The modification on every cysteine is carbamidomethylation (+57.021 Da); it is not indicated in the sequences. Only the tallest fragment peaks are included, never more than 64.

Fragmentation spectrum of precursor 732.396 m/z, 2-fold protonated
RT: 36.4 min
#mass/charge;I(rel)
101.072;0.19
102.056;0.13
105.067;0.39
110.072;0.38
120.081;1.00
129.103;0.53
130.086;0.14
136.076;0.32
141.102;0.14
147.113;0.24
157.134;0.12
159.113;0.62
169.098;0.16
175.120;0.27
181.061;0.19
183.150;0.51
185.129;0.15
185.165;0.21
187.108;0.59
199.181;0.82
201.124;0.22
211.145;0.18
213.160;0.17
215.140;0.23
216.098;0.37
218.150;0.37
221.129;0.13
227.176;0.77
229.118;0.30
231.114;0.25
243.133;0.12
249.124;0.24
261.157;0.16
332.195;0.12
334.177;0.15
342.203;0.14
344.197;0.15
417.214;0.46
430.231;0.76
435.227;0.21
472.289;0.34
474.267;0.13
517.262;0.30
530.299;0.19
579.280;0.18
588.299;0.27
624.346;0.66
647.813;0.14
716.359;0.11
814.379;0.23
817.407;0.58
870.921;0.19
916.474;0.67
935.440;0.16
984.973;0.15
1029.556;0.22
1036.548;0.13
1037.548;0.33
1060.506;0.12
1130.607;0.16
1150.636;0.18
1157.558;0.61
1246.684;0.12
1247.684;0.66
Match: SVFTIVTQASPDAK, almost certain, 99%
Mods: none | Theoretical neutral mass: 1462.7668 Da | Share of listed intensity explained: 42% | Bonds covered: 11 of 13 | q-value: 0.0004 | Termini: one end was not made by the enzyme
Peak identities: 101.072 [Imm-Q] | 120.081 [Imm-F] | 129.103 [y1-H2O] | 130.086 [y1-NH3] | 147.113 [y1] | 159.113 [a2] | 169.098 [b2-H2O] | 187.108 [b2] | 201.124 [y2-NH3] | 218.150 [y2] | 334.177 [b3] | 417.214 [b4-H2O] | 430.231 [y4] | 435.227 [b4] | 517.262 [y5] | 530.299 [b5-H2O] | 588.299 [y6] | 716.359 [y7] | 817.407 [y8] | 916.474 [y9] | 1029.556 [y10] | 1130.607 [y11]

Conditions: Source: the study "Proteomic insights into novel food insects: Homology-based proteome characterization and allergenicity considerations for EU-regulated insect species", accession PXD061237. Sample conditions: material: dried whole insect powder. The peptides result from digestion with trypsin. Instrument = Q Exactive HF.